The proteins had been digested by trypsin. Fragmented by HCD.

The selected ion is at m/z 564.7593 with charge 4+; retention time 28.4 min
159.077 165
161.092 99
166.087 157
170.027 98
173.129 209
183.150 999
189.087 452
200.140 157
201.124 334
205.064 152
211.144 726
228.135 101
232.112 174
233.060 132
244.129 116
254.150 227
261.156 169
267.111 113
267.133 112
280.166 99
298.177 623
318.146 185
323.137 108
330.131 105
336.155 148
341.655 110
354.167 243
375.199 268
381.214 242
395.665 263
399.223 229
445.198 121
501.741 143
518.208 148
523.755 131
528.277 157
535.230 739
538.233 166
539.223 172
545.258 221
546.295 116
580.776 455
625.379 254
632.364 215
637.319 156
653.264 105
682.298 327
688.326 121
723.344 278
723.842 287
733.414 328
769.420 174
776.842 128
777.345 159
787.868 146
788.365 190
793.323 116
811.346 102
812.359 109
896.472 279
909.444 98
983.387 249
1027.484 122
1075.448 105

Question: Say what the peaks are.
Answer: 261.16 y2 | 375.20 y3 | 535.23 y4 | 682.30 y5 | 341.66 y5^2 | 811.35 y6 | 983.39 y8 | 159.08 b2 | 909.44 b9 | 523.76 b10^2 | 580.78 b11^2 | 723.34 b14^2 | 787.87 b15^2 | 244.13 y2-NH3 | 518.21 y4-NH3 | 793.32 y6-H2O | 254.15 b3-H2O | 723.84 b14^2 iso1 | 788.37 b15^2 iso1

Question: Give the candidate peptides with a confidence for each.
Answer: ASLVHENSAHNIGDEFC[Carbamidomethyl]NNK (99%)

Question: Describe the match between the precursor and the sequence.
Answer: The mass error is +2.5 ppm, as the calculated m/z is 564.7579.

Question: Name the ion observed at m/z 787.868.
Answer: m/z 787.868 = b15^2; the first 15 residues (ASLVHENSAHNIGDE), charge 2+.

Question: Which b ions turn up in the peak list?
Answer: b2, b9, b10, b11, b14 and b15.

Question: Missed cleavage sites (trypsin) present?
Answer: No site was missed.